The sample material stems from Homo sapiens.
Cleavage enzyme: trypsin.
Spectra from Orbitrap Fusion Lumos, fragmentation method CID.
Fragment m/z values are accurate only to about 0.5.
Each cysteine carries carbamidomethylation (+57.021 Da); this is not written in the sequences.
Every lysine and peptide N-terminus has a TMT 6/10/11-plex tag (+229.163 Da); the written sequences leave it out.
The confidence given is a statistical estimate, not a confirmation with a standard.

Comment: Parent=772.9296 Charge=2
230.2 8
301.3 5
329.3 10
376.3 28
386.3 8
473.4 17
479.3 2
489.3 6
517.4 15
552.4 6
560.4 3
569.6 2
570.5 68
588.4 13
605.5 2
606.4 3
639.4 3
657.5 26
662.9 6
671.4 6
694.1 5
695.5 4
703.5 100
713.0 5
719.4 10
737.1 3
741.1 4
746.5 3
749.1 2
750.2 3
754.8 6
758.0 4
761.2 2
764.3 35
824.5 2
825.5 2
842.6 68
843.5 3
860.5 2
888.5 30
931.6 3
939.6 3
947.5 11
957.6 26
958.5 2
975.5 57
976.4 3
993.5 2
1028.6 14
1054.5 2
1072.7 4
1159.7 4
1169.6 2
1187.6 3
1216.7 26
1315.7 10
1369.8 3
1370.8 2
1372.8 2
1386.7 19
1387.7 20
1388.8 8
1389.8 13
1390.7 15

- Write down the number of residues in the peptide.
  11 amino acid residues.

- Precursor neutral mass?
  Taking the proton mass 1.00728 off the m/z and then multiplying by 2 gives 1543.845 Da.

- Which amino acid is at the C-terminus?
  Residue: lysine (K).

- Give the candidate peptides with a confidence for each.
  1) VGMADANSPPK (99%)

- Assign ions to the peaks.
  m/z 301.3: a1
m/z 329.3: b1
m/z 376.3: y1
m/z 386.3: b2
m/z 473.4: y2
m/z 479.3: y7^2
m/z 489.3: a3
m/z 517.4: b3
m/z 552.4: y3-H2O
m/z 560.4: a4
m/z 570.5: y3
m/z 588.4: b4
m/z 639.4: y4-H2O
m/z 657.5: y4
m/z 703.5: b5
m/z 746.5: a6
m/z 764.3: precursor-H2O^2
m/z 824.5: y6-H2O
m/z 825.5: y6-NH3
m/z 842.6: y6
m/z 843.5: y6 M+1
m/z 860.5: a7
m/z 888.5: b7
m/z 939.6: y7-H2O
m/z 947.5: a8
m/z 957.6: y7
m/z 975.5: b8
m/z 976.4: b8 M+1
m/z 1028.6: y8
m/z 1054.5: b9-H2O
m/z 1072.7: b9
m/z 1159.7: y9
m/z 1169.6: b10
m/z 1216.7: y10

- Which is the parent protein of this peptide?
  DNA (cytosine-5)-methyltransferase 1 (DNMT1, P26358), residues 120 to 130.

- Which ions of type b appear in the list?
  b1, b2, b3, b4, b5, b7, b8, b9 and b10.

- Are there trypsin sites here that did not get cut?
  No site was missed.

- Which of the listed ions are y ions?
  y1, y2, y3, y4, y6, y7, y8, y9 and y10.